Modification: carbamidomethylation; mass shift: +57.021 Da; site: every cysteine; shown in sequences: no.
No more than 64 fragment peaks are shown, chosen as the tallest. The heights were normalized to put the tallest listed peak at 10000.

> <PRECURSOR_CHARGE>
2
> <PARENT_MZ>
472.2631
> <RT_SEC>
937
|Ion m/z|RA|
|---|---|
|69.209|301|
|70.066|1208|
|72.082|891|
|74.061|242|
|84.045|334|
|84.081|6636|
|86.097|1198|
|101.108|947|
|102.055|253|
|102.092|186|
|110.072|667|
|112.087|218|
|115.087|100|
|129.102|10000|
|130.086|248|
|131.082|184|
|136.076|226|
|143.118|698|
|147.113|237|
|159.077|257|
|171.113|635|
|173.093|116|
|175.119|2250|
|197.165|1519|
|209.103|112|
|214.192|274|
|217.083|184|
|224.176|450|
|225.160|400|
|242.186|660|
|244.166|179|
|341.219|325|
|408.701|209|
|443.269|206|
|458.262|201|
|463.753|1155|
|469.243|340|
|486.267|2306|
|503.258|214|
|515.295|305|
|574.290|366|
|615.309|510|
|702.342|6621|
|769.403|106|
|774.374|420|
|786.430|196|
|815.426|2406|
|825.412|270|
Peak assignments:
70.066	immonium P
72.082	immonium V
84.045	immonium E-18
84.081	immonium K-17
86.097	immonium L/I
101.108	a1
102.055	immonium E
112.087	immonium R-17
175.119	y1
214.192	a2
217.083	internal SE
224.176	b2-18
225.160	b2-17
242.186	b2
458.262	b4
463.753	prec-17^2+
469.243	y4-17
486.267	y4
615.309	y5
702.342	y6
769.403	b7
815.426	y7
Likeliest peptide: KISEPVDR, probability 99%
Calculated monoisotopic mass: 942.5134 Da | Intensity explained: 62% | Protein: Peptide deformylase (def, A0A3G8M781) | Residues: 16-23 | Order not shown by the fragments: P5-D7

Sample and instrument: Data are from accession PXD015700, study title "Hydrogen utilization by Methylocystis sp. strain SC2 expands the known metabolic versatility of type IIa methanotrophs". The sample material stems from Methylocystis hydrogenophila. For digestion, trypsin was used. Recorded on Q Exactive.